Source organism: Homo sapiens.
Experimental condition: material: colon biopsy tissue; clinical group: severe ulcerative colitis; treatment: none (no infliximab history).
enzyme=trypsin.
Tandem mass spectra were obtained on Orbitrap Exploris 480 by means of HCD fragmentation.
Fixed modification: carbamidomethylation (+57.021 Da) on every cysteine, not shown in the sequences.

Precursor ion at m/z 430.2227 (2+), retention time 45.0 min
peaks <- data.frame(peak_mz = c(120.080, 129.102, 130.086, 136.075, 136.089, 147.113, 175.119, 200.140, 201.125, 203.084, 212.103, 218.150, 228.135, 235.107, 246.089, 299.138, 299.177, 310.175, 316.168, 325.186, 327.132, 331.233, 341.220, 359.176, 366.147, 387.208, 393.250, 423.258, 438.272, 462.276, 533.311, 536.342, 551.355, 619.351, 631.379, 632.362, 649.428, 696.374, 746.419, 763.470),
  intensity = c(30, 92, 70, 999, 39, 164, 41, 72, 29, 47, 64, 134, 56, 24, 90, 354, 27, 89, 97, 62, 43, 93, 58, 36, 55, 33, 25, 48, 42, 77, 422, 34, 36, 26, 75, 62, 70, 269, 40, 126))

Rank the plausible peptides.
YYAMLAK
Certainty: confident, 99%

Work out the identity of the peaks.
m/z 136.075: immonium Y
m/z 533.311: y5
m/z 299.138: a2
m/z 696.374: y6
m/z 147.113: y1
m/z 218.150: y2
m/z 316.168: int. AML
m/z 331.233: y3
m/z 129.102: y1-H2O
m/z 462.276: y4
m/z 200.140: y2-H2O
m/z 130.086: y1-NH3
m/z 366.147: int. YAM
m/z 203.084: int. AM
m/z 327.132: b2
m/z 387.208: int. AMLA
m/z 201.125: y2-NH3
m/z 235.107: int. YA